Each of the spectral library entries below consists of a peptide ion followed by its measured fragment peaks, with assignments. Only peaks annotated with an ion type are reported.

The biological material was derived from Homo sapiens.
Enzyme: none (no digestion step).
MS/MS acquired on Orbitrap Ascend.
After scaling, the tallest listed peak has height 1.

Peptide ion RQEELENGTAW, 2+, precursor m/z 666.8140
1. 205.098|0.30 = y1
2. 276.134|0.25 = y2
3. 543.252|0.16 = b4
4. 656.335|0.27 = b5
5. 785.378|0.33 = b6
6. 1039.478|0.39 = b9-H2O
7. 1057.498|0.56 = b9
8. 1100.526|0.21 = a10
9. 1128.529|1.00 = b10
Certainty: secure

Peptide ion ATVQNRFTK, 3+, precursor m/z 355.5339
1. 129.102|0.79 = y1-H2O
2. 130.086|0.39 = y1-NH3
3. 145.097|0.10 = a2
4. 147.113|0.30 = y1
5. 173.092|0.08 = b2
6. 388.215|0.12 = y6-H2O++
7. 533.320|0.15 = y4-H2O
8. 665.379|0.33 = y5
9. 775.426|0.09 = y6-H2O
10. 776.413|0.57 = y6-NH3
11. 793.433|1.00 = y6
12. 892.501|0.50 = y7
13. 993.551|0.27 = y8
Certainty: secure

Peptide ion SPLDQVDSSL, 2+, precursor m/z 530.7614
1. 132.102|0.69 = y1
2. 201.124|0.33 = y2-H2O
3. 219.134|0.95 = y2
4. 326.172|0.27 = PLD internal
5. 413.202|0.39 = b4
6. 454.230|0.33 = PLDQ internal
7. 523.249|0.17 = b5-H2O
8. 541.262|0.88 = b5
9. 640.330|0.44 = b6
10. 668.325|0.18 = PLDQVD internal
11. 755.359|1.00 = b7
12. 824.380|0.58 = b8-H2O
13. 842.388|0.20 = b8
14. 911.415|0.33 = b9-H2O
15. 929.420|0.21 = b9
Certainty: secure